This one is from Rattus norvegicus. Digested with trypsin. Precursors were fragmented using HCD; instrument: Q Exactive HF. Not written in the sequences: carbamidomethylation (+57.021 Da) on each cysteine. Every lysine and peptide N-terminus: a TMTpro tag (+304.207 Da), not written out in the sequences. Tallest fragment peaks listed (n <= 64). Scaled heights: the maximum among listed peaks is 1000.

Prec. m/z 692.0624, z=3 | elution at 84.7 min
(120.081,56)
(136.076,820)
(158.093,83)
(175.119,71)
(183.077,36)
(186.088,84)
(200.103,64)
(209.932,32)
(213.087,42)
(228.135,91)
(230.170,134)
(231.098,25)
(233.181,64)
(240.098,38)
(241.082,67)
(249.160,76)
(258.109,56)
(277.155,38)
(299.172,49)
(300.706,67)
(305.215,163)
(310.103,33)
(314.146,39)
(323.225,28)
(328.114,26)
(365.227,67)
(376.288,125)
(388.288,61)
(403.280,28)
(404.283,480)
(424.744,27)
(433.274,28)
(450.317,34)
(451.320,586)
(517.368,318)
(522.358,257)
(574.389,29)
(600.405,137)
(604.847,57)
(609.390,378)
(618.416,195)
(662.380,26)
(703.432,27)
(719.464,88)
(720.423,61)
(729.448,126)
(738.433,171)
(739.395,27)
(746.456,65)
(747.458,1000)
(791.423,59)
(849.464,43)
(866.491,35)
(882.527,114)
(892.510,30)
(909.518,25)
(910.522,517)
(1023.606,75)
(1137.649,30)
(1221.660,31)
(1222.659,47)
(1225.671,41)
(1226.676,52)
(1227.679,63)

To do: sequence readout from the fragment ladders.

The neutral mass is 2073.165 Da for the 3+ precursor at m/z 692.0624.

The y-ion series, read from the C-terminus, with a start of 19.018 (water plus a proton):
y1 451.320: +432.302 = K(+304.21)
y2 522.358: +71.038 = A
y3 609.390: +87.032 = S
y4 738.433: +129.043 = E
y5 866.491: +128.058 = Q
Last y ion to MH+: 1207.68 = a gap, left open

b series, N-terminal end first, starting from the mass of a proton (1.007):
b1 404.283: +403.276 = V with the terminal +304.21
b2 517.368: +113.085 = L/I
b3 618.416: +101.048 = T
b4 747.458: +129.042 = E
b5 910.522: +163.064 = Y
b6 1023.606: +113.084 = L/I
b7 1137.649: +114.043 = N

From b 1137.649, y 866.491 and the neutral mass: 71.04 = A

The peptide matched here is VITEYLNAQESAK; its mass is calculated as 2073.160 Da. These steps cannot tell L from I.

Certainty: 0.99
Ion assignments:
136.076 → imm Y
158.093 → internal NA-CO
186.088 → internal NA
200.103 → internal AQ
213.087 → internal TE-H2O
228.135 → internal LN
231.098 → internal TE
240.098 → internal QE-H2O
249.160 → internal YL-CO
258.109 → internal QE
277.155 → internal YL
299.172 → internal LNA
305.215 → intact tag
314.146 → internal NAQ
376.288 → a(1)
404.283 → b(1)
424.744 → y(5)-H2O++
451.320 → y(1)
517.368 → b(2)
522.358 → y(2)
600.405 → b(3)-H2O
609.390 → y(3)
618.416 → b(3)
719.464 → a(4)
720.423 → y(4)-H2O
729.448 → b(4)-H2O
738.433 → y(4)
747.458 → b(4)
849.464 → y(5)-NH3
866.491 → y(5)
882.527 → a(5)
892.510 → b(5)-H2O
910.522 → b(5)
1023.606 → b(6)
1137.649 → b(7)